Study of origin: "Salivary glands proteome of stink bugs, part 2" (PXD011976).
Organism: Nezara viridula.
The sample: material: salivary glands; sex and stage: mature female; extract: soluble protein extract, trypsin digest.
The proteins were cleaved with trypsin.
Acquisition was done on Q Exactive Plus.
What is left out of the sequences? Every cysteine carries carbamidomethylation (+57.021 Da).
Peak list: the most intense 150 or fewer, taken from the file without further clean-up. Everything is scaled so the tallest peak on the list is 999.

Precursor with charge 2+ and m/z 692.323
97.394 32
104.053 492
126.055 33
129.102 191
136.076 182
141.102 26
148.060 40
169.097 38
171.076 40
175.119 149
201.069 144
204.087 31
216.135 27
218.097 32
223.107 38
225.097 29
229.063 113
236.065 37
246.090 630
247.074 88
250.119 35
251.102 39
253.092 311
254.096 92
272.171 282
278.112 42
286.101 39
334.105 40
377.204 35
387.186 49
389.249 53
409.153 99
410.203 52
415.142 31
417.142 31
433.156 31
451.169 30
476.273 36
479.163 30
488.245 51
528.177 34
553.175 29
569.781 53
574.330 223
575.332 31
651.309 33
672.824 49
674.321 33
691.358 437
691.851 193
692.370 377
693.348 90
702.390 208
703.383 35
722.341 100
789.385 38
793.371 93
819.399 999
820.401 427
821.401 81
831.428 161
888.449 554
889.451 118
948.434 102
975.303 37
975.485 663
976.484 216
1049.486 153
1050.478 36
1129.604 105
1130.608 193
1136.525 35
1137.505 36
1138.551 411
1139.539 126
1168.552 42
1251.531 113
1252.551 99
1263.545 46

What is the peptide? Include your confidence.
MNYSGEQGQTIR, probable, 90%

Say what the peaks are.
[(104.053, "imm(M)"), (136.076, "imm(Y)"), (175.119, "y1"), (218.097, "a2"), (223.107, "int. YS-28"), (229.063, "b2-17"), (246.090, "b2"), (250.119, "int. NY-28"), (251.102, "int. YS"), (278.112, "int. NY"), (389.249, "y3"), (409.153, "b3"), (479.163, "b4-17"), (488.245, "y9^2+"), (569.781, "y10^2+"), (574.330, "y5"), (575.332, "y5 isotope"), (702.390, "y6"), (831.428, "y7"), (888.449, "y8"), (889.451, "y8 isotope"), (975.485, "y9"), (976.484, "y9 isotope"), (1138.551, "y10")]
Looks chimeric with: MDSTEPAYSEPR (2+, m/z 691.80): b2 247.074, y2 272.171, b3 334.105, y5 651.309, y6 722.341, y7 819.399, y8 948.434, y9 1049.486, y10 1136.525